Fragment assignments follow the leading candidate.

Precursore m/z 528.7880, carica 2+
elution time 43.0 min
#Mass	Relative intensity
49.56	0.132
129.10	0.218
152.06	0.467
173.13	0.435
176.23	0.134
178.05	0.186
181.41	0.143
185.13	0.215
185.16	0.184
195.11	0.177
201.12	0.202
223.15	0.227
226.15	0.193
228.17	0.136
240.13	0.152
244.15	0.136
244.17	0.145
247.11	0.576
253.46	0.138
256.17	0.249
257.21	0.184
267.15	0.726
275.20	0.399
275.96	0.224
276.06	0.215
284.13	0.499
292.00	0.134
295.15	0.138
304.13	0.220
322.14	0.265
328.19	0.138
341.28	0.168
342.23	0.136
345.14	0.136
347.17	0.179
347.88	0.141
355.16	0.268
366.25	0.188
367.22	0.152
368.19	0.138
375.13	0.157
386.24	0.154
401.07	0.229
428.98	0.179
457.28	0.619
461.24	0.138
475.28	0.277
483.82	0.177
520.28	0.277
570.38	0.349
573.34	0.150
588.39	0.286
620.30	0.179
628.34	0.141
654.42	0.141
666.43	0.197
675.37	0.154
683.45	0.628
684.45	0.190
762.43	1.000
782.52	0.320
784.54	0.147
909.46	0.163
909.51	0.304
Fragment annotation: y2 at 275.20 | y4 at 475.28 | y7 at 762.43 | y8 at 909.51 | b2 at 295.15 | y1-H2O at 129.10 | y3-H2O at 386.24 | y4-H2O at 457.28 | a2 at 267.15 | precursor-NH3(2+) at 520.28 | internal-FSS-H2O at 304.13 | internal-FSS at 322.14
Best hit: FFSSLAEKK [95%]
Modifications: none | Formula: C50H77N11O14 | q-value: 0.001 | Organism: Chlamydomonas reinhardtii | Order taken from the database: S3-L5, A6-E7

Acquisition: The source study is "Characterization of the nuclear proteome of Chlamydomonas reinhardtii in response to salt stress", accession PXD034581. Organism of origin: Chlamydomonas reinhardtii. Recorded for this sample: strain: CC-503 cw92 mt+; material: cells; extract: nuclear proteins; medium: TAP medium; time: 24 h. Digestion protease: trypsin. The spectra were recorded on maXis.